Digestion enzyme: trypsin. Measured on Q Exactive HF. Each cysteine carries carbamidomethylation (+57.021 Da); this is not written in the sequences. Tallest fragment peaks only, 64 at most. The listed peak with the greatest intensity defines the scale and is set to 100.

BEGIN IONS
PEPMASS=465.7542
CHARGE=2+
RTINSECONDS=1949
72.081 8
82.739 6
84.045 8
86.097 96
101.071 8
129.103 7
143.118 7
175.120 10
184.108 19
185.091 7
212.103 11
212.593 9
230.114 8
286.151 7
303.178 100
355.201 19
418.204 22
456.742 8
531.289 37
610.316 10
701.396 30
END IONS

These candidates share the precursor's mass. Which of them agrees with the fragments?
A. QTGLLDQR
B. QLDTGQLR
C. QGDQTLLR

Choice A (QTGLLDQR). Totals of matched b and y ions: 6 for A, 1 for B and 1 for C.

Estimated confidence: 0.99
Assignments: 303.178 [y2]; 86.097 [imm L/I]; 531.289 [y4]; 701.396 [y6]; 418.204 [y3]; 212.103 [b2-H2O]; 175.120 [y1]; 610.316 [b6-H2O]; 101.071 [a1]; 84.045 [imm Q-NH3]; 230.114 [b2]; 286.151 [y2-NH3]